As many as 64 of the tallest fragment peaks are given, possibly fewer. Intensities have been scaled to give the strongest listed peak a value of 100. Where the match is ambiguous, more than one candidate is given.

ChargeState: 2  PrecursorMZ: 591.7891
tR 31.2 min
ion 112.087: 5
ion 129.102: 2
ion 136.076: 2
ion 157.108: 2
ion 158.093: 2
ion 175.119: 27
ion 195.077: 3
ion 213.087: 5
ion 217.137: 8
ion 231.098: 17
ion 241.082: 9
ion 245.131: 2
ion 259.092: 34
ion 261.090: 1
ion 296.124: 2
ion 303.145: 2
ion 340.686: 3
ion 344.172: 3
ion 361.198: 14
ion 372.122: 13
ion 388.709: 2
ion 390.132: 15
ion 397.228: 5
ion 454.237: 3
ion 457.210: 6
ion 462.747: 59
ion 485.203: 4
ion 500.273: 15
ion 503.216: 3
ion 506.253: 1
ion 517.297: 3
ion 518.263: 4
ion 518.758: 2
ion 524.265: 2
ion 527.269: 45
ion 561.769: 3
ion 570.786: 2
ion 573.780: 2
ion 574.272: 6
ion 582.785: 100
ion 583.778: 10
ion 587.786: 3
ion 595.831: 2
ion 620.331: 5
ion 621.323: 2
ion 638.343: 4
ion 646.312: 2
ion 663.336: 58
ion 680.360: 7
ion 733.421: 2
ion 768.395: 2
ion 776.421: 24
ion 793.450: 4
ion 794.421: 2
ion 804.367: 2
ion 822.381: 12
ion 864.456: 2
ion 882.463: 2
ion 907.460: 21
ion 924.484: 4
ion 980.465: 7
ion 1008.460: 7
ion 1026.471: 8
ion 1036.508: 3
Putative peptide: EEMIYRWR, probability 99%
Elemental formula: C53H79N15O14S | Calculated monoisotopic mass: 1181.5652 Da | Precursor mass error: -1.3 ppm | Intensity explained: 87% | Bonds covered: 7 of 7 | Residues whose order the peaks leave open: none
Peak labels:
m/z 175.12: y1
m/z 361.20: y2
m/z 517.30: y3
m/z 680.36: y4
m/z 340.69: y4^2
m/z 793.45: y5
m/z 397.23: y5^2
m/z 924.48: y6
m/z 462.75: y6^2
m/z 527.27: y7^2
m/z 259.09: b2
m/z 390.13: b3
m/z 503.22: b4
m/z 822.38: b6
m/z 1008.46: b7
m/z 157.11: y1-18
m/z 158.09: y1-17
m/z 344.17: y2-17
m/z 500.27: y3-17
m/z 663.34: y4-17
m/z 776.42: y5-17
m/z 388.71: y5-17^2
m/z 907.46: y6-17
m/z 454.24: y6-17^2
m/z 1036.51: y7-17
m/z 518.26: y7-18^2
m/z 518.76: y7-17^2
m/z 241.08: b2-18
m/z 372.12: b3-18
m/z 485.20: b4-18
m/z 804.37: b6-18
m/z 231.10: a2
m/z 980.47: a7
m/z 582.79: precursor-18^2
m/z 217.14: MI-28 internal
m/z 245.13: MI internal
m/z 261.09: EM internal
m/z 506.25: YRW internal
m/z 112.09: imm(R-17)
m/z 136.08: imm(Y)

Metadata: The sample: run type: standard. MS/MS fragmentation: HCD. The peptides are synthetic standards.